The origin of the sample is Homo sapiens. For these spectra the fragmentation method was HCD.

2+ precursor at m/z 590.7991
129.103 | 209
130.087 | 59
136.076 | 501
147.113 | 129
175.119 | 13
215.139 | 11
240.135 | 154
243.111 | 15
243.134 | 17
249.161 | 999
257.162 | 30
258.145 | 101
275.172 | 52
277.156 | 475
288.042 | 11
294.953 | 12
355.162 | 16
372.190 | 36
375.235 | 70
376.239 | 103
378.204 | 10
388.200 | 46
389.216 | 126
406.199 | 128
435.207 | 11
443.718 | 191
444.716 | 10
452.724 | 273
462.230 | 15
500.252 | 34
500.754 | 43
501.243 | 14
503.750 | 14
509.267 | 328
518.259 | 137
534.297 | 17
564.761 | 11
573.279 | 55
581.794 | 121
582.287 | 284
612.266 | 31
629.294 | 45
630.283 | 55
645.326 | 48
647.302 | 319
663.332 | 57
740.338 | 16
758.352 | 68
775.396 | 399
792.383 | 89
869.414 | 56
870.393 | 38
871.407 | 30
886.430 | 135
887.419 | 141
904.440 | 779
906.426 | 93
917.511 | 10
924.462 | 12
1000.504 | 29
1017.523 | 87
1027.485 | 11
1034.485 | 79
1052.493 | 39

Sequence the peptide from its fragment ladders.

Precursor at m/z 590.7991 and 2+, hence neutral mass 1179.584 Da.

y series read C-terminus first; origin at water plus a proton (19.018):
y1 147.113: +128.095 = K
y2 275.172: +128.059 = Q
y3 389.216: +114.044 = N
y4 518.259: +129.043 = E
y5 647.302: +129.043 = E
y6 775.396: +128.094 = K
y7 904.440: +129.044 = E
y8 1017.523: +113.083 = L/I
From the end of the y ladder to the whole peptide (MH+): 163.07 = Y

b series from the N-terminal end, starting value H+ (1.007):
b2 277.156: +276.149 = a gap that may be L/I + Y (this step gives no order)
b3 406.199: +129.043 = E
b4 534.297: +128.098 = K
b5 663.332: +129.035 = E
b6 792.383: +129.051 = E
b7 906.426: +114.043 = N
b8 1034.485: +128.059 = Q
End of the b ladder to MH+ - H2O: 128.10 = K

The peptide comes out as YLEKEENQK, calculated mass 1179.577 Da. These steps cannot tell L from I.

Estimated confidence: 99%
Fragment ions:
mz,ion
129.103,y1-H2O
130.087,y1-NH3
136.076,imm. Y
147.113,y1
215.139,LE-CO internal
243.111,NQ internal
243.134,LE internal
249.161,a2
257.162,y2-H2O
258.145,y2-NH3
275.172,y2
277.156,b2
372.190,y3-NH3
378.204,a3
388.200,y6++
389.216,y3
406.199,b3
443.718,y7-H2O++
452.724,y7++
500.252,y4-H2O
500.754,y8-NH3++
509.267,y8++
518.259,y4
534.297,b4
581.794,precursor-H2O++
582.287,precursor-NH3++
629.294,y5-H2O
645.326,b5-H2O
647.302,y5
663.332,b5
775.396,y6
792.383,b6
886.430,y7-H2O
887.419,y7-NH3
904.440,y7
906.426,b7
1000.504,y8-NH3
1017.523,y8
1034.485,b8